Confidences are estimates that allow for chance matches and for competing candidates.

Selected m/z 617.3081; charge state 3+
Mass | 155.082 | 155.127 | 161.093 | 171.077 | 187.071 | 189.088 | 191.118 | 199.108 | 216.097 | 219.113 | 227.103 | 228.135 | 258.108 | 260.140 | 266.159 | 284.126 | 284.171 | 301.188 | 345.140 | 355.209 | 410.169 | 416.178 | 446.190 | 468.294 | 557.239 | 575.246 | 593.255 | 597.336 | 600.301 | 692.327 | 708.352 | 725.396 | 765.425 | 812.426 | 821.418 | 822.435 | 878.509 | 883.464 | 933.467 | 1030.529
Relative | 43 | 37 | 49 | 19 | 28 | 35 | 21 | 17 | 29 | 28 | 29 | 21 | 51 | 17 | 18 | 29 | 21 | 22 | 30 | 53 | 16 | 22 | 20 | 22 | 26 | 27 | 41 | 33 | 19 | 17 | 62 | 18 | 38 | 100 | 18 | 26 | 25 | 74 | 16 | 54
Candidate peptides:
#1 STGEAFVQFASQEIAEK(+8.01) - confident, 99%
Molecular formula: C75[13C]6H124N18[15N]2O29
Monoisotopic mass: 1848.8985 Da
Share of listed intensity explained: 68%
Bond coverage: 13 of 16
Neutral mass: 1848.902 Da
Residues the ladder does not order: S1-T2, G3-A5
Explained peaks: y1 155.127, a2 161.093, b2-H2O 171.077, int. GE 187.071, b2 189.088, int. AF-CO 191.118, int. SQ 216.097, int. AF 219.113, int. VQ 228.135, int. QE 258.108, y2-H2O 266.159, y2 284.171, int. SQE 345.140, y3 355.209, int. ASQE 416.178, b5 446.190, y4 468.294, b6-H2O 575.246, b6 593.255, y5 597.336, b7 692.327, y6 725.396, y7 812.426, y8 883.464, y9 1030.529

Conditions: The material is from Homo sapiens. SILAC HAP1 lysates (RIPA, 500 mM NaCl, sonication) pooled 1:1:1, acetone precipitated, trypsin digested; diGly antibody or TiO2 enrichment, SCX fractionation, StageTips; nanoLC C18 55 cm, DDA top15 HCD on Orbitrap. Protease for the digest: trypsin. The instrument in this experiment was Q Exactive Plus; ions were fragmented by HCD.